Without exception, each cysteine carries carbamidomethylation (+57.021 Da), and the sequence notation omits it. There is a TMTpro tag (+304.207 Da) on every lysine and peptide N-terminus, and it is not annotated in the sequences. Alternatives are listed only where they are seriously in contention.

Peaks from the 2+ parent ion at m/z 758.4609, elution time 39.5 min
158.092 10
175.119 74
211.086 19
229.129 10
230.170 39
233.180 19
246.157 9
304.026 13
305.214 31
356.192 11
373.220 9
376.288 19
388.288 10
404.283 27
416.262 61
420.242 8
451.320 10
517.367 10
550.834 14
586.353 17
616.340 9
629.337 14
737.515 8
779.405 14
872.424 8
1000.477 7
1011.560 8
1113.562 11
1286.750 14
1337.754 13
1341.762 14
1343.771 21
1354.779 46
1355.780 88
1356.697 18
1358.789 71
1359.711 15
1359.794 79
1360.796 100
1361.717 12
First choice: KYAEAVAR, 99%
Modifications: only the fixed ones; Molecular formula: C56[13C]14H116N14[15N]4O18; Matched intensity: 26%; From protein: Phosphoglycerate kinase 1 (Pgk1, P16617); Location: 323-330; Taxon: Rattus norvegicus
Annotated peaks: 175.119 y1 | 416.262 y4 | 305.214 tag ion | 586.353 b5^2 | 550.834 b4^2 | 779.405 y7 | 229.129 y2-17 | 158.092 y1-17 | 246.157 y2 | 616.340 y6 | 737.515 b1

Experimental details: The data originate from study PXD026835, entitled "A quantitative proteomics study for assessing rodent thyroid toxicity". This one is from Rattus norvegicus. Experimental condition: strain: Wistar (RjHan:WI), male; material: liver; fraction: 1. The digesting enzyme was trypsin. Instrument used: Q Exactive HF. Fragmentation used: HCD.